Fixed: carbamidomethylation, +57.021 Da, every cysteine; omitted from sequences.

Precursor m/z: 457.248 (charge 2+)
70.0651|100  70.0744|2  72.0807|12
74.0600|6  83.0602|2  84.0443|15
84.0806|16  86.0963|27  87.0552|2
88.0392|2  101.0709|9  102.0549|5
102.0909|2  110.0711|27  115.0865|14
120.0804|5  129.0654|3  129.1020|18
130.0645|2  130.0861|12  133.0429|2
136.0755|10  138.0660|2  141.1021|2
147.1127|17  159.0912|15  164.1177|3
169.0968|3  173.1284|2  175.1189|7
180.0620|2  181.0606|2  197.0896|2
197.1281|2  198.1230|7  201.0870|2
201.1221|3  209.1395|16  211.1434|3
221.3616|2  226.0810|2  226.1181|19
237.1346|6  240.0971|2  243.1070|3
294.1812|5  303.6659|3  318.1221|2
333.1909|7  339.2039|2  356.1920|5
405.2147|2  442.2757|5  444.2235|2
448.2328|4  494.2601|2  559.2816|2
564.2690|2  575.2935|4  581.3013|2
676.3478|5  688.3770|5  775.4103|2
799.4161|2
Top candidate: PQINQWK
P(correct): 85%
Modifications: none; Matched intensity: 61%; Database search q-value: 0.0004; Species: Homo sapiens; Precursor neutral mass: 912.481 Da
Peak labels: 147.1127 (y1) | 333.1909 (y2) | 575.2935 (y4) | 688.3770 (y5) | 226.1181 (b2) | 339.2039 (b3) | 581.3013 (b5) | 129.1020 (y1-H2O) | 130.0861 (y1-NH3) | 444.2235 (y3-NH3) | 799.4161 (y6-NH3) | 198.1230 (a2) | 243.1070 (internal-NQ) | 356.1920 (internal-QIN) | 70.0651 (immonium P) | 84.0443 (immonium Q-NH3) | 84.0806 (immonium K-NH3) | 86.0963 (immonium L/I) | 87.0552 (immonium N) | 101.0709 (immonium Q) | 159.0912 (immonium W)

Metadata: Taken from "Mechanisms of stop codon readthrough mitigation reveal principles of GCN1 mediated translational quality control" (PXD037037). Species listed for the study: Caenorhabditis elegans and Homo sapiens. The peptides come from proteins digested with trypsin. Which instrument and fragmentation? Q Exactive HF and HCD.